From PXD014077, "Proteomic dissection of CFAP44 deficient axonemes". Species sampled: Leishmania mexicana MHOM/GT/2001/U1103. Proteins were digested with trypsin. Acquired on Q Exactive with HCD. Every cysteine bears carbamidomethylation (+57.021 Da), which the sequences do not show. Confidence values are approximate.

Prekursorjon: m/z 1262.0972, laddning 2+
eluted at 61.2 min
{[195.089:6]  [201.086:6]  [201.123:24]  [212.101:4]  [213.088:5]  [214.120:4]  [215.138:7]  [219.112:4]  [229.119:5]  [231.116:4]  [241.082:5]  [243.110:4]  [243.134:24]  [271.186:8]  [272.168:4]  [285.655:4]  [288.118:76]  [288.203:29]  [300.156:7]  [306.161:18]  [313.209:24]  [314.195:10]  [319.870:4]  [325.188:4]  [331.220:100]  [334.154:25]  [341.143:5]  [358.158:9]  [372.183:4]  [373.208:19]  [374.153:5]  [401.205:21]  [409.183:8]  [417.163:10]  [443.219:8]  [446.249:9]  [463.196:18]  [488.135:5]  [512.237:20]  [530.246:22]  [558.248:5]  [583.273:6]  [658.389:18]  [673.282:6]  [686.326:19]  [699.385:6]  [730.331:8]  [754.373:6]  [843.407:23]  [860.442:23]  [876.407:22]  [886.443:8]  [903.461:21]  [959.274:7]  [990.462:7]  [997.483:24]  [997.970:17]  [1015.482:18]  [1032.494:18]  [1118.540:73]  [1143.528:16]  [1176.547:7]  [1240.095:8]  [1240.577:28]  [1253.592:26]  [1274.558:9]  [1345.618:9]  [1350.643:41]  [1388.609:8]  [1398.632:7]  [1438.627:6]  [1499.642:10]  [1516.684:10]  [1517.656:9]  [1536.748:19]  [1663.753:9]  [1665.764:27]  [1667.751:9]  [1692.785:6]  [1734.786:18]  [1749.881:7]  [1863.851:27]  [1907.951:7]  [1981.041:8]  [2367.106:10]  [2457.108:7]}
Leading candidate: TADIELEAFQNMQETVQEDRR
Certainty: confident, 99%
Modifications: none
Calculated monoisotopic mass: 2522.1707 Da
Matched intensity: 60%
Cleavages seen: 11 of 20
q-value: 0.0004
Interpreted peaks:
331.220: y2 +RR
446.249: y3 +D
903.461: y7
1032.494: y8 +E
876.407: y14^2+
997.483: y16^2+ +LE
288.118: b3 +TAD
401.205: b4 +I
530.246: b5 +E
843.407: b8 +LEA
990.462: b9 +F
1118.540: b10 +Q
313.209: y2-18
314.195: y2-17
686.326: y5-17
886.443: y7-17
1015.482: y8-17
1143.528: y9-17
1274.558: y10-17
1388.609: y11-17
1516.684: y12-17
1663.753: y13-17
1734.786: y14-17
1863.851: y15-17
512.237: b5-18
754.373: b7-18
1345.618: b12-18
373.208: a4
1253.592: parent-17^2+
201.086: internal EA
201.123: internal TV
215.138: internal IE-28
219.112: internal AF
229.119: internal DI
243.110: internal QN
243.134: internal IE
300.156: internal ADI
358.158: internal DIE